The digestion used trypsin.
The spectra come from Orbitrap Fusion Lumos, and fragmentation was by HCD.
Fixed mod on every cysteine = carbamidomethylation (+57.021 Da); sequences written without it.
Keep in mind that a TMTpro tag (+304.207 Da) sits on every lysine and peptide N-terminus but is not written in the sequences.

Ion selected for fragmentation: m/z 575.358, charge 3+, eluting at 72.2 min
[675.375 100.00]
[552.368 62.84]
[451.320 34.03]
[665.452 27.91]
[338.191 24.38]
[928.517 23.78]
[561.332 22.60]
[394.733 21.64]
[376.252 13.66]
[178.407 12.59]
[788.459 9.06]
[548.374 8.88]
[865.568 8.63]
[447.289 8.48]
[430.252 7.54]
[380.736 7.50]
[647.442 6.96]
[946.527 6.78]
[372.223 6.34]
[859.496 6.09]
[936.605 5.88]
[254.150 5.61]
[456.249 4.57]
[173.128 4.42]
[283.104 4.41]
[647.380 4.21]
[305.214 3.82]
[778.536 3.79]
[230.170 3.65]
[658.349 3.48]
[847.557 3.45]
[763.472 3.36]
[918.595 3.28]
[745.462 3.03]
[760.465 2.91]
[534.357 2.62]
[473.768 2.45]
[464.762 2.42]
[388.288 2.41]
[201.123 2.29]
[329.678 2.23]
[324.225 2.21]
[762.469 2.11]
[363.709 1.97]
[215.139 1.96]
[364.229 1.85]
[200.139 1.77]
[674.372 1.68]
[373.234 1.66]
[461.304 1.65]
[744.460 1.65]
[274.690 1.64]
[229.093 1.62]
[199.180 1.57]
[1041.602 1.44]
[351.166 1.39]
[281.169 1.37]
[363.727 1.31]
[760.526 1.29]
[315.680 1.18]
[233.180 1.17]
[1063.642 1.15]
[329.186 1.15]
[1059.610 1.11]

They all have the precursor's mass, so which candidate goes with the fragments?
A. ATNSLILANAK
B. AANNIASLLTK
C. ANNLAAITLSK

B.

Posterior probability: 99%
Fragment ions: b4 = 675.375; y2 = 552.368; y1 = 451.320; y3 = 665.452; b7-H2O = 928.517; b3 = 561.332; b1 = 376.252; b5 = 788.459; y5 = 865.568; b2 = 447.289; y3-H2O = 647.442; b7 = 946.527; b6 = 859.496; y6 = 936.605; int SL-CO = 173.128; a4 = 647.380; cleaved tag = 305.214; y4 = 778.536; b4-NH3 = 658.349; y5-H2O = 847.557; y6-H2O = 918.595; a5 = 760.465; y2-H2O = 534.357; int SL = 201.123; y3-H2O++ = 324.225; int LT = 215.139; int NN = 229.093; b8-H2O = 1041.602; y4-H2O = 760.526; b8 = 1059.610